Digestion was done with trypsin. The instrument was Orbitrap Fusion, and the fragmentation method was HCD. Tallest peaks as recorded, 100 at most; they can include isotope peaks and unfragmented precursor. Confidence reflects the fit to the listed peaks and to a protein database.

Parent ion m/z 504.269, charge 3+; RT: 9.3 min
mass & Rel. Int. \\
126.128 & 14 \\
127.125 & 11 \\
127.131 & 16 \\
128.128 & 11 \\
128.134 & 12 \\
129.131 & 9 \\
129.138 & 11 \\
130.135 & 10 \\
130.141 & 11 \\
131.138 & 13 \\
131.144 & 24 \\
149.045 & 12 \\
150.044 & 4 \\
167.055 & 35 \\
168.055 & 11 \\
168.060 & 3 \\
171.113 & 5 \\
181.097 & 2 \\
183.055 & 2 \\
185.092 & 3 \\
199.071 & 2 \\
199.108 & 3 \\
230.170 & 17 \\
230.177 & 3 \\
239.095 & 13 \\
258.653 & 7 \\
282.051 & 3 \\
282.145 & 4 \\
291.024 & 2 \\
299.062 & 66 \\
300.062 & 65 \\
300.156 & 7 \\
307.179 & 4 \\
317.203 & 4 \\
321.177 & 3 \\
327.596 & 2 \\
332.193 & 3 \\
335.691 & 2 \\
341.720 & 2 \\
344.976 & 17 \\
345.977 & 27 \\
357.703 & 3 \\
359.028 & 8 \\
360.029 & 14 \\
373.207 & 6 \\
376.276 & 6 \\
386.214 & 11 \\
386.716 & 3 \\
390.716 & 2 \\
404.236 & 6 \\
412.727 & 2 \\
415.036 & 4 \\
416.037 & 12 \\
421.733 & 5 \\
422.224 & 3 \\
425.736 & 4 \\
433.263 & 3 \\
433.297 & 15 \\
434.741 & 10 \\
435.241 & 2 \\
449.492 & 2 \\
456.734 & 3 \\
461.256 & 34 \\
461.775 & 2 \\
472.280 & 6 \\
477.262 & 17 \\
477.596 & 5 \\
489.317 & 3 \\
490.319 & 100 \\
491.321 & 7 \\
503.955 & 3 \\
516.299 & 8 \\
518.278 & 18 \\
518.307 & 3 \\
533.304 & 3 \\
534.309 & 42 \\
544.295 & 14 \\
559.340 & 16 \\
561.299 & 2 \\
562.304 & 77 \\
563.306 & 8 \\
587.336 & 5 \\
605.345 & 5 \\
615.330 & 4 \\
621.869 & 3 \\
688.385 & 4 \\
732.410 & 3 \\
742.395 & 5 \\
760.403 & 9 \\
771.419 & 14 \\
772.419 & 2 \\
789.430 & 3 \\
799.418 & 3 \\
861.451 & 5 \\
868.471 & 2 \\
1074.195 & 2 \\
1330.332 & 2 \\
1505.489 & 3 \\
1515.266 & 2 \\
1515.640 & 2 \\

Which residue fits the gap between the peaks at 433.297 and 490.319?
The gap equals 57.022 and corresponds to glycine (G), which has a residue mass of 57.021.

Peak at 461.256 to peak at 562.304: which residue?
For a gap of 101.048, the match is threonine (T), with residue mass 101.048.

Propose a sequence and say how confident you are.
(tmt)-SSGTPTM(ox)NGGK(tmt) (near certain)

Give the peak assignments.
y1 376.276 | y2 433.297 | y3 490.319 | b1 317.203 | b2 404.236 | b3 461.256 | b4 562.304 | b6 760.403 | y4-NH3 587.336 | b4-H2O 544.295 | b6-H2O 742.395 | a3 433.263 | a4 534.309 | a6 732.410 | internal-TPT-H2O 282.145 | internal-TPT 300.156 | cleaved tag 230.170 | reporter ion 126.128 | reporter ion 127.125 | reporter ion 127.131 | reporter ion 128.128 | reporter ion 128.134 | reporter ion 129.131 | reporter ion 129.138 | reporter ion 130.135 | reporter ion 130.141 | reporter ion 131.138 | reporter ion 131.144 | y3 isotope 491.321 | b4 isotope 563.306

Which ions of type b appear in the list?
b1, b2, b3, b4 and b6.

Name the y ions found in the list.
y1, y2 and y3.

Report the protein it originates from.
Fibroblast growth factor 12 (Fgf12, P61150), residues 226 to 236.

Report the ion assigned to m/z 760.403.
Peak at m/z 760.403, assigned b6: the first 6 residues (SSGTPT), charge 1+.